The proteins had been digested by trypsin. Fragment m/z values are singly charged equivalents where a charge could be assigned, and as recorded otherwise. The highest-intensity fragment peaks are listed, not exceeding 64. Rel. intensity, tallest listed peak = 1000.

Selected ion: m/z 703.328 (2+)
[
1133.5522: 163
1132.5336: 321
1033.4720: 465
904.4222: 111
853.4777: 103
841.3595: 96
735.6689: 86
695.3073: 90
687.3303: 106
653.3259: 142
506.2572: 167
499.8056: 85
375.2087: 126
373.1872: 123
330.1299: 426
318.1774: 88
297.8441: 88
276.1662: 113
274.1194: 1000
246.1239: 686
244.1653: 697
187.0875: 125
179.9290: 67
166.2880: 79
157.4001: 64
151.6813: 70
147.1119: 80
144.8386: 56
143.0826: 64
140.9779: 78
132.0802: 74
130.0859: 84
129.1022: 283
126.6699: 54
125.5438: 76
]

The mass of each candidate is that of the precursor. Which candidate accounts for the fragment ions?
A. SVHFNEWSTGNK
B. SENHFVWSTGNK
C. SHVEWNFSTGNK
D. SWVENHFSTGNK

(D)
A count of matched b and y ions gives 3 for A, 3 for B, 4 for C and 9 for D.

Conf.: 99%
Labelled peaks: y1 at 147.11, y3 at 318.18, y5 at 506.26, y6 at 653.33, y8 at 904.42, y9 at 1033.47, y10 at 1132.53, b2 at 274.12, b3 at 373.19, y1-H2O at 129.10, y1-NH3 at 130.09, a2 at 246.12